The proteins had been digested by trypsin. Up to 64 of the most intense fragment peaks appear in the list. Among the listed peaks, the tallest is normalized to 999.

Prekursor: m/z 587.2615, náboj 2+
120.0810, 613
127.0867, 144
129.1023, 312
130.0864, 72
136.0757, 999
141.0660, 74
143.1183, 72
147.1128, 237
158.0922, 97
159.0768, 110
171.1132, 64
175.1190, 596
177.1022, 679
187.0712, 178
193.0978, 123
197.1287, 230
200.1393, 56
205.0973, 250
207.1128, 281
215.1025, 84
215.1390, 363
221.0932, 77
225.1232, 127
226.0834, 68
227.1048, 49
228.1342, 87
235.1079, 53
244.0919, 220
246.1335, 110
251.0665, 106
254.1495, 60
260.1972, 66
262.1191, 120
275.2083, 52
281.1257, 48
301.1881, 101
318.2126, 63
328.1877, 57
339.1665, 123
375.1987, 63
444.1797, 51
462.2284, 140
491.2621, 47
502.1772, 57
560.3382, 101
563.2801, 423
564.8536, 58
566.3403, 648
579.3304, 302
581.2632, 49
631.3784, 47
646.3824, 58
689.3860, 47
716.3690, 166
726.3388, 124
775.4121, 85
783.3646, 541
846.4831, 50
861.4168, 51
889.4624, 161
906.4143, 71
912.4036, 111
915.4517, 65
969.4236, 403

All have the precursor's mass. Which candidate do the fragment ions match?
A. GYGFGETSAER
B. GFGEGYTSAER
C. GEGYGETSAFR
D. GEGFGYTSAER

B - GFGEGYTSAER.

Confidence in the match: 99%
Annotation:
175.1190	y1 +R
375.1987	y3 +AE
462.2284	y4 +S
563.2801	y5 +T
726.3388	y6 +Y
783.3646	y7 +G
912.4036	y8 +E
969.4236	y9 +G
205.0973	b2 +GF
262.1191	b3 +G
158.0922	y1-NH3
177.1022	a2
141.0660	int(SA-H2O)
159.0768	int(SA)
187.0712	int(GE)
193.0978	int(GY-CO)
221.0932	int(GY)
226.0834	int(GEG-H2O)
244.0919	int(GEG)
120.0810	imm F
136.0757	imm Y